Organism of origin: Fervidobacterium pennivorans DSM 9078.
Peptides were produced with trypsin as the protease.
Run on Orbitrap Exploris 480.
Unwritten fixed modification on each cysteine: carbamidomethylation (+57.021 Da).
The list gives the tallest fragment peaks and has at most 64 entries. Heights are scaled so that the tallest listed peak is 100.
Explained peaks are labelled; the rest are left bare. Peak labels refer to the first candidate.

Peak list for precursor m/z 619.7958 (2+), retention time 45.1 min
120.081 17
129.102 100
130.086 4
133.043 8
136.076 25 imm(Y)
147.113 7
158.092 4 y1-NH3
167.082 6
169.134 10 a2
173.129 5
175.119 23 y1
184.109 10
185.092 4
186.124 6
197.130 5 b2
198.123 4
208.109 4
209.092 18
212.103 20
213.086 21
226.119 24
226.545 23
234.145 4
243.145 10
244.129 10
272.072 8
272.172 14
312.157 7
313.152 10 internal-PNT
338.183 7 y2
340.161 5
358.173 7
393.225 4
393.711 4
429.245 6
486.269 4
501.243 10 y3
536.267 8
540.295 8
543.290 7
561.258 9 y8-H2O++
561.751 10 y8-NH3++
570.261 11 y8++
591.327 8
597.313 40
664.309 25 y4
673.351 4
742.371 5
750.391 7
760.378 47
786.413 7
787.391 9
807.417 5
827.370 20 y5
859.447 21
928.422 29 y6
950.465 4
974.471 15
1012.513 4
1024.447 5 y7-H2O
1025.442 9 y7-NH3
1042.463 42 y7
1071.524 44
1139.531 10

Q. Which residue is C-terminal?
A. Arginine, i.e. R.

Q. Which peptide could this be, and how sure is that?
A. VPNTYYYYR
Assignment confidence: 99%

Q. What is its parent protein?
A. Uncharacterized protein (Ferpe_1343, H9UD27), residues 597 to 605.

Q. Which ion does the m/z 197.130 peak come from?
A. What appears at m/z 197.130 is b2, namely the first 2 residues (VP), charge 1+.

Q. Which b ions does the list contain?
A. b2.

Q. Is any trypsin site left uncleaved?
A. No.